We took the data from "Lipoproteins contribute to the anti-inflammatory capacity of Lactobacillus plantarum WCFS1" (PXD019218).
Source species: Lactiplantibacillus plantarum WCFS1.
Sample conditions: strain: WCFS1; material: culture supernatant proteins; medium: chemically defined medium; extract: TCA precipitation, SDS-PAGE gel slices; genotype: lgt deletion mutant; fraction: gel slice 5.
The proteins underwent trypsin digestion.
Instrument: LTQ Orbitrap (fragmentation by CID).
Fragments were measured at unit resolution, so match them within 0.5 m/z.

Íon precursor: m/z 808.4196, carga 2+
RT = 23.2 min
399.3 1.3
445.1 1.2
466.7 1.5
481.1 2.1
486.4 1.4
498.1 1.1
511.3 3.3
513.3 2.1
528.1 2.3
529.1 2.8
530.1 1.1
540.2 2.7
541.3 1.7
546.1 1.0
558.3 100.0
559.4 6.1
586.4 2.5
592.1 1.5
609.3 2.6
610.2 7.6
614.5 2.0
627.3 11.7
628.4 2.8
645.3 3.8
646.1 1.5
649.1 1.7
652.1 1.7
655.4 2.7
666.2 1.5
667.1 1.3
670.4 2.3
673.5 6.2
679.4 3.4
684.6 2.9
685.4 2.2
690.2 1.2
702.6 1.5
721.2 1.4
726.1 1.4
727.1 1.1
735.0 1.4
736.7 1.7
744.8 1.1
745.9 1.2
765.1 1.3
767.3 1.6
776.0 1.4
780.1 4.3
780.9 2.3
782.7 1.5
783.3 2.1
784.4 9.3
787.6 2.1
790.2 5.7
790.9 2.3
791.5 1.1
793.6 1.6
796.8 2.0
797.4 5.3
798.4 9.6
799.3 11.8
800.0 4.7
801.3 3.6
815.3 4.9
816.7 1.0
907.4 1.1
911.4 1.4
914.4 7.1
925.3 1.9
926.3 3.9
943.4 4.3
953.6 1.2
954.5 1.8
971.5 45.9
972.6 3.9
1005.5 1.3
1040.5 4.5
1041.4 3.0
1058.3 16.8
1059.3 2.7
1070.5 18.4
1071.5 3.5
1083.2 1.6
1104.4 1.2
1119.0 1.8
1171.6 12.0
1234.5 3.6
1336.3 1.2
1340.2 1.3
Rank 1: SGNWTVGIQDPKASR (prob. 0.99)
PTMs: none
Molecular formula: C69H110N22O23
Monoisotopic mass: 1614.8114 Da
Error: +8.2 ppm
Explained intensity: 72%
Species: Lactiplantibacillus plantarum
Residues the ladder does not order: S1-N3, P11-R15
Explained peaks: {"y5": 558.3, "y9": 971.5, "y10": 1070.5, "b10": 1058.3, "y11": 1171.6, "precursor-H2O 2+": 799.3, "b6-H2O": 627.3, "b8-NH3": 798.4, "y7-NH3": 784.4, "y8": 914.4, "y6": 673.5, "y5 M+1": 559.4, "b8-H2O": 797.4, "b8": 815.3, "b10-H2O": 1040.5, "b9": 943.4, "y9 M+1": 972.6, "b6": 645.3, "y10 M+1": 1071.5, "y12 2+": 679.4, "b6-H2O M+1": 628.4, "y5-H2O": 540.2, "y6-H2O": 655.4, "b10 M+1": 1059.3, "y11 2+": 586.4, "b5-H2O": 528.1, "y7-H2O": 783.3, "b6 M+1": 646.1}